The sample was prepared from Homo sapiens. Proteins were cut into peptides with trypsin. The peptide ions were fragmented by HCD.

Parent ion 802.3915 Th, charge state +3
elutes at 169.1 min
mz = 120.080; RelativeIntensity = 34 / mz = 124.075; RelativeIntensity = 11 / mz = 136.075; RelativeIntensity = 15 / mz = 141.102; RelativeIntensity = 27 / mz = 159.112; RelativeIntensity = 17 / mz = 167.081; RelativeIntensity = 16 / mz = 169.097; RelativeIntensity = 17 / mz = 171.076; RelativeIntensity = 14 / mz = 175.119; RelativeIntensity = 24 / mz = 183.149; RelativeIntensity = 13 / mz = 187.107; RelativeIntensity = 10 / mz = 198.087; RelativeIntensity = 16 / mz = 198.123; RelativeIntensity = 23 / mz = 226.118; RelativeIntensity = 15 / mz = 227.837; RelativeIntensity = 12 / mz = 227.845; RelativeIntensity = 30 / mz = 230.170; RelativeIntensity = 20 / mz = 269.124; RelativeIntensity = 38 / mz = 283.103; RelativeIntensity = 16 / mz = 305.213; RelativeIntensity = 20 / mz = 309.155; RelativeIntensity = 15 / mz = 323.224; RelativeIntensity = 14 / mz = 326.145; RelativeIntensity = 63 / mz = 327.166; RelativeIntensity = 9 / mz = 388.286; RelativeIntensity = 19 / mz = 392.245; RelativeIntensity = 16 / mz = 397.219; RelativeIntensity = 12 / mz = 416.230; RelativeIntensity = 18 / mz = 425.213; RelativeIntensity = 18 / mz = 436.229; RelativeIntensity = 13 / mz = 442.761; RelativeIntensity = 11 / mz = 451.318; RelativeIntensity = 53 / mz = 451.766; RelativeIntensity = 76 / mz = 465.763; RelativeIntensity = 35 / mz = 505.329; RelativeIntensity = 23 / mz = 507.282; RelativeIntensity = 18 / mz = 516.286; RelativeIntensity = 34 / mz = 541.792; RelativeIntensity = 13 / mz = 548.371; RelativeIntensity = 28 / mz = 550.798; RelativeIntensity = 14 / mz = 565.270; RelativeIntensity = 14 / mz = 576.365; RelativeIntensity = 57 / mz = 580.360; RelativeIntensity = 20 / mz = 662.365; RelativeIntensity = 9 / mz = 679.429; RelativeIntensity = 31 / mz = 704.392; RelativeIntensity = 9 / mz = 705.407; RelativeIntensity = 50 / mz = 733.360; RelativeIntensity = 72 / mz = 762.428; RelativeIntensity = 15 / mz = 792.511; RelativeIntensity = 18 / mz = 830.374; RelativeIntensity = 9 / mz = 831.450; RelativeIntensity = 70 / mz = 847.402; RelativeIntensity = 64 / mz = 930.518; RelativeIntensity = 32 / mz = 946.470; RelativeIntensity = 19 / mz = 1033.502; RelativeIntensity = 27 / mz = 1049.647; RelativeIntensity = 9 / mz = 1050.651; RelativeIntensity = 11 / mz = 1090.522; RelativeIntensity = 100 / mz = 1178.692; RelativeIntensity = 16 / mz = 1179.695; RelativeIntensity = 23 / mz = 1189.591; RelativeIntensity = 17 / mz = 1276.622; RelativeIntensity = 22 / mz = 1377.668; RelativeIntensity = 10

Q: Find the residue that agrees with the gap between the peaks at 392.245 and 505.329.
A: A gap of 113.084 fits leucine or isoleucine (L/I), residue mass 113.084.

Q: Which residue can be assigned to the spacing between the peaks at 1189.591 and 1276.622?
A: The match is serine (S): gap 87.031, residue mass 87.032.

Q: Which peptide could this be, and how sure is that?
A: [+304.2071]-SLAEGS[+79.9663]VTSVGSVNPAENFR (prob. 0.99)

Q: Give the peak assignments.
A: 120.080 [imm F], 141.102 [int PA-CO], 159.112 [int SV-CO], 169.097 [int PA], 175.119 [y1], 187.107 [int SV], 305.213 [cleaved tag], 392.245 [b1], 436.229 [y3], 505.329 [b2], 548.371 [a3], 565.270 [y4], 576.365 [b3], 705.407 [b4], 733.360 [y6], 762.428 [b5], 830.374 [y7-NH3], 831.450 [b6-H3PO4], 847.402 [y7], 930.518 [b7-H3PO4], 946.470 [y8], 1033.502 [y9], 1090.522 [y10], 1189.591 [y11], 1276.622 [y12], 1377.668 [y13]

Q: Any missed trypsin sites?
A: No missed cleavages.

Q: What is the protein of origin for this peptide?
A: X-ray repair cross-complementing protein 5 (XRCC5, P13010), residues 580 to 599.